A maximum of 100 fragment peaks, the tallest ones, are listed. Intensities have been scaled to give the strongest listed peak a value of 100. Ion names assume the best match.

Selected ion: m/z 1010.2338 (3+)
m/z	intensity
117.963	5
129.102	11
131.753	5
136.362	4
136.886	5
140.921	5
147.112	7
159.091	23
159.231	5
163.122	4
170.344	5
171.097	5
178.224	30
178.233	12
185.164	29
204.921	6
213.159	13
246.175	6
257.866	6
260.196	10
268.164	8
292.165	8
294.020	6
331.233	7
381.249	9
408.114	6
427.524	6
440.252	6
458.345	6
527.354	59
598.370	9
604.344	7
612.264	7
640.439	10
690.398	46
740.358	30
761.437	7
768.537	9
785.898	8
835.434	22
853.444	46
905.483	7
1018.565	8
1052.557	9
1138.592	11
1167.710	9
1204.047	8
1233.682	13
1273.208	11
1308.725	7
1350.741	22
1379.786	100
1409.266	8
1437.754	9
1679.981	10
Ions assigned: y1 +K 147.112 | y2 +I 260.196 | y3 +A 331.233 | y5 +PV 527.354 | y6 +I 640.439 | y7 +K 768.537 | y11 1167.710 | y13 +PD 1379.786 | y13++ 690.398 | b2 +VL 213.159 | b14 1350.741 | y1-H2O 129.102 | a2 185.164 | int. PVA 268.164 | int. YK 292.165 | int. IPVA 381.249 | int. PDGENV 612.264 | immonium W 159.091
Leading candidate: VLGSGAFGTVYKGIWIPDGENVKIPVAIK
Estimated confidence: highly likely, 90%
Chemical formula: C143H226N34O38; Theoretical neutral mass: 3027.6797 Da; Error: -0.1 ppm; Bond coverage: 10 of 28; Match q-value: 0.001; Taxon: Homo sapiens; Order not shown by the fragments: V1-L2, G3-I14, W15-I16, P17-D18, G19-V22, P25-V26

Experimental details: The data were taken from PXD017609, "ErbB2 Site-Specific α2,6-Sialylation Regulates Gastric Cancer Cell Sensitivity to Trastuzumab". This sample is of Homo sapiens origin. Sample conditions: material: ErbB2 immunoprecipitate, gel band. Digestion was done with trypsin. Mass spectrometer: Orbitrap Fusion. Fragmentation method: HCD.